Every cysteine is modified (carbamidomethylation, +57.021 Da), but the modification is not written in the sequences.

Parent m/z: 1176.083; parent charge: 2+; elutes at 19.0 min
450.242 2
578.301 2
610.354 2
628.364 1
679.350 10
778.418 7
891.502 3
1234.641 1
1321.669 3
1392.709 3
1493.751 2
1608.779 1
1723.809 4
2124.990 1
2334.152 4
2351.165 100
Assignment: ILSNTVDDTASDDLIVTQQFR
Certainty: near certain, 99%
Not ruled out: -
PTMs: none
Protein match: Cell surface glycoprotein (csg, P0DME1)
Location: 658-678
Precursor neutral mass: 2350.151 Da
Order taken from the database: S3-V6, D12-L14, Q19-R21
Ions assigned:
- 2351.165: precursor
- 679.350: y5
- 778.418: y6
- 1723.809: y15
- 1321.669: y11
- 891.502: y7
- 1392.709: y12
- 578.301: y4
- 610.354: b6-H2O
- 1493.751: y13
- 450.242: y3
- 628.364: b6
- 1234.641: y10
- 1608.779: y14
- 2124.990: y19

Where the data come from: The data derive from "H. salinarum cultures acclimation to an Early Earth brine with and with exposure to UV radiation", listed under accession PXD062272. Source species: Halobacterium salinarum NRC-1. The digesting enzyme was trypsin. Which instrument? maXis.